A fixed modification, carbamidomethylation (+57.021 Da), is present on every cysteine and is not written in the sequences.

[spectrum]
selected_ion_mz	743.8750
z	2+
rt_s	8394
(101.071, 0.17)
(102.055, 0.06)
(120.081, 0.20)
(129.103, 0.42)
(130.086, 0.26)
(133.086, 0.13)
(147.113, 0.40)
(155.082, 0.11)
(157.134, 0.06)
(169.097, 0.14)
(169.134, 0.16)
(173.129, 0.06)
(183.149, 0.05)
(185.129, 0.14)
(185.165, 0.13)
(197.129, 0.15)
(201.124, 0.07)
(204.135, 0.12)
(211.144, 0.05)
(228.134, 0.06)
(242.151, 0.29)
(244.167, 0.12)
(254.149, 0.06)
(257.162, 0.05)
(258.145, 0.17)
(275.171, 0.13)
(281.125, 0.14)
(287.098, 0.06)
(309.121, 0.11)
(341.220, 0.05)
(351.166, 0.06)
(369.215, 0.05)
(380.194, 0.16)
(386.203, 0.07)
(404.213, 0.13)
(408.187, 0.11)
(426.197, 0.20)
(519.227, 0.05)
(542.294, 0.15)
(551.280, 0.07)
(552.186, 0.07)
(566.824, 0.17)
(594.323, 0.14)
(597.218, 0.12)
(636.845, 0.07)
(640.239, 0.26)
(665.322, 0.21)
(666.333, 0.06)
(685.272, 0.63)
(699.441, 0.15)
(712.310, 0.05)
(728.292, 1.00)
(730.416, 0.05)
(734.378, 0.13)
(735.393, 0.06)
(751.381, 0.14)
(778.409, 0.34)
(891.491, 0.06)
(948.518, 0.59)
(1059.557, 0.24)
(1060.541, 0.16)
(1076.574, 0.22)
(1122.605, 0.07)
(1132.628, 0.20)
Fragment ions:
* 147.113 = y1 +K
* 275.171 = y2 +Q
* 404.213 = y3 +E
* 551.280 = y4 +F
* 665.322 = y5 +N
* 778.409 = y6 +I
* 891.491 = y7 +I
* 948.518 = y8 +G
* 1076.574 = y9 +Q
* 636.845 = y11²⁺ +PV
* 129.103 = y1-H2O
* 130.086 = y1-NH3
* 257.162 = y2-H2O
* 258.145 = y2-NH3
* 386.203 = y3-H2O
* 1059.557 = y9-NH3
* 254.149 = GPV internal
* 341.220 = IIN internal
* 101.071 = immonium Q
* 102.055 = immonium E
* 120.081 = immonium F
Shortlist:
* [+42.0106]-DGPVQGIINFEQK [high]
PTMs: acetylation on the N-terminus; Elemental formula: C66H103N17O22; Theoretical neutral mass: 1485.7464 Da; Protein's organism: Homo sapiens; Order not fixed by the main ion series: D1-G2, P3-V4

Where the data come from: The sample was sourced from Homo sapiens. Recorded for this sample: method: Q Exactive, LC-MS/MS. Dissociation method: HCD.